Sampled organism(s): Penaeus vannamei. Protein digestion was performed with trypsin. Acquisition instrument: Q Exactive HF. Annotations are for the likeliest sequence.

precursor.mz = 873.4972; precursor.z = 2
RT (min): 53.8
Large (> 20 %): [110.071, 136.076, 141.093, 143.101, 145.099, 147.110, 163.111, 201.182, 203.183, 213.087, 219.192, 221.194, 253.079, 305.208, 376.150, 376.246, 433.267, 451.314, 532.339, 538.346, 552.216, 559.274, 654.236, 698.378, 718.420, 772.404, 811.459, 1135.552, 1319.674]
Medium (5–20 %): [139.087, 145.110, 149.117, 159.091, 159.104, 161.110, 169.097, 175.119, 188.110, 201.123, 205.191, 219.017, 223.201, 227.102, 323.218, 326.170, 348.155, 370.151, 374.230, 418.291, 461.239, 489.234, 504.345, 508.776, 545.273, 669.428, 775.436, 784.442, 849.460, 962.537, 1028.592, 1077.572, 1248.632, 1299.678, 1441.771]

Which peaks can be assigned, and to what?
y1 +K[iTRAQ8plex]	451.314
y3 +FA	669.428
y4 +D	784.442
y6 +MI	1028.592
b1 +[iTRAQ8plex]-A	376.246
b2 +G	433.267
b3 +V	532.339
b4 +W	718.420
b5 +M	849.460
b6 +I	962.537
b7 +D	1077.572
a3	504.345
imm W	159.091

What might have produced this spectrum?
[iTRAQ8plex]-AGVWMIDFAK[iTRAQ8plex] [high, 99%]

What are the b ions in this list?
b1, b2, b3, b4, b5, b6 and b7.